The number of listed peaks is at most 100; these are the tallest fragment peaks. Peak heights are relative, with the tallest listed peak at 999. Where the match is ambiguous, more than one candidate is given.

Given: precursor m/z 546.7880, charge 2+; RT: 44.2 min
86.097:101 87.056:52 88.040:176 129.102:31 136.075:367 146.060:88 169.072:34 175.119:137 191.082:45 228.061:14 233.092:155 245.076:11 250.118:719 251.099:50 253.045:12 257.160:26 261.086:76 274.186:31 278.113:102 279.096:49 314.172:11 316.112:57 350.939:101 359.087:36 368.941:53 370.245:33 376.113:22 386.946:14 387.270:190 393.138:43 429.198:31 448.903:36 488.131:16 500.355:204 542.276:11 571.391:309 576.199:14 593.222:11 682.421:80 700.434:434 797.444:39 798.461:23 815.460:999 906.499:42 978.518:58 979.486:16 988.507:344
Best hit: NYDEAILVR
How sure: very strong, 99%
Other possibilities: none
PTMs: none
Calculated monoisotopic mass: 1091.5611 Da
Mass error: +0.3 ppm
Intensity explained: 80%
Bond coverage: 8 of 8
Precursor neutral mass: 1091.561 Da
Peak identities: 86.097 = immonium L/I; 87.056 = a1; 88.040 = immonium D; 136.075 = immonium Y; 175.119 = y1; 245.076 = int. DE; 250.118 = a2; 257.160 = y2-NH3; 261.086 = b2-NH3; 274.186 = y2; 278.113 = b2; 279.096 = int. YD; 314.172 = int. EAI; 316.112 = int. DEA; 370.245 = y3-NH3; 376.113 = b3-NH3; 387.270 = y3; 393.138 = b3; 429.198 = int. DEAI; 500.355 = y4; 571.391 = y5; 576.199 = b5-NH3; 593.222 = b5; 682.421 = y6-H2O; 700.434 = y6; 797.444 = y7-H2O; 815.460 = y7; 978.518 = y8

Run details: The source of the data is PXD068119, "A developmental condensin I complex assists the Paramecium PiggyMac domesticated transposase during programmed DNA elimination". Source organism: Paramecium tetraurelia. The digesting enzyme was trypsin. The mass spectrometer used for acquisition was timsTOF Pro 2.